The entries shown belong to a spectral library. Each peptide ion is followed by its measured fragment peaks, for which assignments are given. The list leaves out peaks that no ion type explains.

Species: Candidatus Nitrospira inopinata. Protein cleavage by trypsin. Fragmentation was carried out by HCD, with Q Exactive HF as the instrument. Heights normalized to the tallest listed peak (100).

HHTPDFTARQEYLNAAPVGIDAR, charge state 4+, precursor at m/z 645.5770
Peak: 186.088, Intensity: 2 (internal NA); Peak: 197.129, Intensity: 6 (internal PV); Peak: 228.135, Intensity: 4 (internal LN); Peak: 239.114, Intensity: 7 (internal HT)
Peak: 246.157, Intensity: 38 (y(2)); Peak: 247.131, Intensity: 3 (a(2)); Peak: 254.150, Intensity: 4 (internal PVG); Peak: 275.126, Intensity: 32 (b(2))
Peak: 314.137, Intensity: 14 (internal TPD); Peak: 361.184, Intensity: 3 (y(3)); Peak: 364.209, Intensity: 19 (y(7)^2); Peak: 376.174, Intensity: 9 (b(3))
Peak: 440.876, Intensity: 3 (b(11)^3); Peak: 482.263, Intensity: 4 (internal PVGID); Peak: 531.290, Intensity: 31 (y(5)); Peak: 588.255, Intensity: 3 (b(5))
Peak: 594.618, Intensity: 6 (b(15)^3); Peak: 630.358, Intensity: 15 (y(6)); Peak: 651.803, Intensity: 4 (b(11)-H2O^2); Peak: 660.809, Intensity: 20 (b(11)^2)
Peak: 709.401, Intensity: 2 (y(7)-H2O); Peak: 710.389, Intensity: 2 (y(7)-NH3); Peak: 727.411, Intensity: 100 (y(7)); Peak: 733.334, Intensity: 6 (b(12)-H2O^2)
Peak: 742.341, Intensity: 32 (b(12)^2); Peak: 789.878, Intensity: 5 (b(13)-H2O^2); Peak: 798.451, Intensity: 5 (y(8)); Peak: 798.883, Intensity: 22 (b(13)^2)
Peak: 846.899, Intensity: 7 (b(14)-H2O^2); Peak: 855.905, Intensity: 27 (b(14)^2); Peak: 882.417, Intensity: 4 (b(15)-H2O^2); Peak: 891.423, Intensity: 11 (b(15)^2)
Peak: 918.434, Intensity: 3 (b(16)-NH3^2); Peak: 926.941, Intensity: 5 (b(16)^2); Peak: 1578.757, Intensity: 2 (b(13)-H2O)
Certainty: 0.99

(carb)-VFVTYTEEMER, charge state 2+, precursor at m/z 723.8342
Peak: 112.088, Intensity: 2 (Imm-R-NH3); Peak: 115.087, Intensity: 31 (a(1)); Peak: 120.081, Intensity: 100 (Imm-F); Peak: 136.076, Intensity: 7 (Imm-Y)
Peak: 143.082, Intensity: 43 (b(1)); Peak: 158.093, Intensity: 3 (y(1)-NH3); Peak: 173.129, Intensity: 2 (internal VT-CO); Peak: 175.119, Intensity: 23 (y(1))
Peak: 183.113, Intensity: 2 (internal VT-H2O); Peak: 201.124, Intensity: 11 (internal VT); Peak: 219.150, Intensity: 25 (internal FV-CO); Peak: 231.098, Intensity: 2 (internal TE)
Peak: 237.124, Intensity: 5 (internal TY-CO); Peak: 247.145, Intensity: 18 (internal FV); Peak: 261.091, Intensity: 2 (internal EM); Peak: 262.155, Intensity: 3 (a(2))
Peak: 265.118, Intensity: 3 (internal TY); Peak: 287.136, Intensity: 3 (y(2)-NH3); Peak: 290.151, Intensity: 88 (b(2)); Peak: 304.163, Intensity: 7 (y(2))
Peak: 330.182, Intensity: 15 (internal FVT-H2O); Peak: 348.192, Intensity: 8 (internal FVT); Peak: 360.141, Intensity: 4 (internal TEE); Peak: 361.224, Intensity: 3 (a(3))
Peak: 389.219, Intensity: 17 (b(3)); Peak: 418.175, Intensity: 4 (y(3)-NH3); Peak: 435.203, Intensity: 13 (y(3)); Peak: 472.257, Intensity: 13 (b(4)-H2O)
Peak: 490.267, Intensity: 5 (b(4)); Peak: 520.723, Intensity: 3 (y(8)-H2O^2); Peak: 564.246, Intensity: 15 (y(4)); Peak: 570.256, Intensity: 2 (y(9)-H2O^2)
Peak: 635.319, Intensity: 2 (b(5)-H2O); Peak: 675.278, Intensity: 2 (y(5)-H2O); Peak: 693.289, Intensity: 15 (y(5)); Peak: 776.326, Intensity: 3 (y(6)-H2O)
Peak: 777.310, Intensity: 2 (y(6)-NH3); Peak: 794.336, Intensity: 42 (y(6)); Peak: 939.392, Intensity: 3 (y(7)-H2O); Peak: 957.400, Intensity: 58 (y(7))
Peak: 1040.436, Intensity: 9 (y(8)-H2O); Peak: 1058.448, Intensity: 100 (y(8)); Peak: 1139.496, Intensity: 3 (y(9)-H2O); Peak: 1157.516, Intensity: 31 (y(9))
Peak: 1304.586, Intensity: 18 (y(10))
Certainty: 0.90